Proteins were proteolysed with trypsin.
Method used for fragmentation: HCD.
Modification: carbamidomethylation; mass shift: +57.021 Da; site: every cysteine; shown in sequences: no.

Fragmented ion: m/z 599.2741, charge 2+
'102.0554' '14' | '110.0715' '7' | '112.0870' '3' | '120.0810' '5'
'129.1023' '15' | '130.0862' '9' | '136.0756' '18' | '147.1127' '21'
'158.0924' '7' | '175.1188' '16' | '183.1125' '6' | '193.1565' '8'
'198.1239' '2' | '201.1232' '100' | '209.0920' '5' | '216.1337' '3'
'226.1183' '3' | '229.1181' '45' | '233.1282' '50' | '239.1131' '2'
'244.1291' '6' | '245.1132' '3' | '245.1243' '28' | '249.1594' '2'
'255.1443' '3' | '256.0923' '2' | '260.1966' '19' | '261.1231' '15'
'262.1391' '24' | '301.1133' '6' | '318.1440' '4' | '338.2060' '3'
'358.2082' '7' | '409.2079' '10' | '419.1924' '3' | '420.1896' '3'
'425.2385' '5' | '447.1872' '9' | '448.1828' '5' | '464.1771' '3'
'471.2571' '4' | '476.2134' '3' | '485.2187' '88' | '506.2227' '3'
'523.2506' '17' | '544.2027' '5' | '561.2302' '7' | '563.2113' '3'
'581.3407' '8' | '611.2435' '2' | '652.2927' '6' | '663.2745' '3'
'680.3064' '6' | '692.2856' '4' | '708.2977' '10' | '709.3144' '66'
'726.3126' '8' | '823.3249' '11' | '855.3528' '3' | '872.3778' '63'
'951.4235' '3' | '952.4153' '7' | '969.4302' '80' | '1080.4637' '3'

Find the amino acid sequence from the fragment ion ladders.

A neutral mass of 1196.534 Da follows from the precursor at m/z 599.2741 with charge 2+.

From a start of water plus a proton (19.018), the y ions read from the C-terminal end:
y1 147.1127: +128.0949 = K
y2 262.1391: +115.0264 = a gap consistent with D
y3 409.2079: +147.0688 = F
y4 523.2506: +114.0427 = N
y5 652.2927: +129.0421 = E
y6 709.3144: +57.0217 = G
y7 872.3778: +163.0634 = Y
y8 969.4302: +97.0524 = P
From the final y ion to the full peptide (MH+): 228.11 = a gap (could be D + L/I, or E + V, or M + P, in either order)

What the steps support is <228.11>PYGENF<115.0264>K; they leave the rest open.

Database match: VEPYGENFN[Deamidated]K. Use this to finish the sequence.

VE accounts for the 228.11 gap (calc. 228.111).
N[Deamidated] accounts for the 115.0264 gap (calc. 115.027).
Calculated mass 1196.535 Da; observed 1196.534 Da.

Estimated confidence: very strong
Peak identities: 147.1127 (y1), 262.1391 (y2), 409.2079 (y3), 523.2506 (y4), 652.2927 (y5), 709.3144 (y6), 872.3778 (y7), 969.4302 (y8), 485.2187 (y8++), 229.1181 (b2), 129.1023 (y1-H2O), 130.0862 (y1-NH3), 244.1291 (y2-H2O), 245.1132 (y2-NH3), 506.2227 (y4-NH3), 692.2856 (y6-NH3), 855.3528 (y7-NH3), 951.4235 (y8-H2O), 476.2134 (y8-H2O++), 1080.4637 (y9-H2O), 201.1232 (a2), 233.1282 (int(PY-CO)), 261.1231 (int(PY)), 301.1133 (int(GEN)), 318.1440 (int(PYG)), 447.1872 (int(EPYG)), 448.1828 (int(GENF)), 464.1771 (int(YGEN)), 561.2302 (int(PYGEN)), 708.2977 (int(PYGENF)), 102.0554 (E immonium), 120.0810 (F immonium), 136.0756 (Y immonium)